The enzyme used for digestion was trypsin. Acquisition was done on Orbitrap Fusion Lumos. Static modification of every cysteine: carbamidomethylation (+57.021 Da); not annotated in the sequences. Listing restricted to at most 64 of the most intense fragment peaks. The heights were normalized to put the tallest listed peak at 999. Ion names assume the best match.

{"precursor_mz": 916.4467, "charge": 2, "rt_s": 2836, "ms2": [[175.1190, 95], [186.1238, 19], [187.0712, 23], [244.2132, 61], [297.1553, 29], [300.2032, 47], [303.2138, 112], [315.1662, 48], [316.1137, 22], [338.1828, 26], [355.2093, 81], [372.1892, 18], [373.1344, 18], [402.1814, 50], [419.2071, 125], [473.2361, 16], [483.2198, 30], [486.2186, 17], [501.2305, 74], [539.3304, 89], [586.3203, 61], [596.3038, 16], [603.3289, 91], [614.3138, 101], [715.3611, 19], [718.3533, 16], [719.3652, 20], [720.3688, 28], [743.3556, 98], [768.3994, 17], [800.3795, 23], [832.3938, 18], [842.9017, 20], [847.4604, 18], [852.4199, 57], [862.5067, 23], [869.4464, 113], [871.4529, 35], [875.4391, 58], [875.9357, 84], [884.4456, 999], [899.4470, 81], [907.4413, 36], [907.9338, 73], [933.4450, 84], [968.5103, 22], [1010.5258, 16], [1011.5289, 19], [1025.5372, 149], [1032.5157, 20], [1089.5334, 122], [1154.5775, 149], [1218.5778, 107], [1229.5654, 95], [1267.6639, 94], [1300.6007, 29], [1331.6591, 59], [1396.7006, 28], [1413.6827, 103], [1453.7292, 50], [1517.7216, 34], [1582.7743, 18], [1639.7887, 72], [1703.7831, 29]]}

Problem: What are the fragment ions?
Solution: 884.4456 = p-CH4SO 2+, 1025.5372 = y10-CH4SO, 1154.5775 = y11-CH4SO, 419.2071 = y3, 1089.5334 = y10, 869.4464 = y8-CH4SO, 1218.5778 = y11, 1413.6827 = b14, 614.3138 = b6, 743.3556 = b7, 1229.5654 = b12, 175.1190 = y1, 1267.6639 = y12-CH4SO, 603.3289 = y5, 539.3304 = y5-CH4SO, 933.4450 = y8, 355.2093 = y3-CH4SO, 899.4470 = b9, 501.2305 = b5, 907.9338 = p-NH3 2+, 1639.7887 = y16-CH4SO, 586.3203 = a6, 1331.6591 = y12, 402.1814 = y3-NH3, 1453.7292 = y14-CH4SO, 315.1662 = b3, 907.4413 = p-H2O 2+, 871.4529 = a9, 1517.7216 = y14, 483.2198 = b5-H2O, 1300.6007 = b13, 297.1553 = b3-H2O, 1703.7831 = y16, 1396.7006 = y13-CH4SO, 187.0712 = internal-GE, 800.3795 = b8, 968.5103 = y9-CH4SO, 316.1137 = internal-EGE, 1032.5157 = y9, 186.1238 = b2, 715.3611 = a7, 832.3938 = y7, 372.1892 = b4, 1582.7743 = y15-CH4SO, 373.1344 = internal-GEGE, 768.3994 = y7-CH4SO, 596.3038 = b6-H2O, 718.3533 = y6, 473.2361 = a5

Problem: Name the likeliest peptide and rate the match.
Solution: KGEGEIEGVTNDALPM[Oxidation]R - 0.99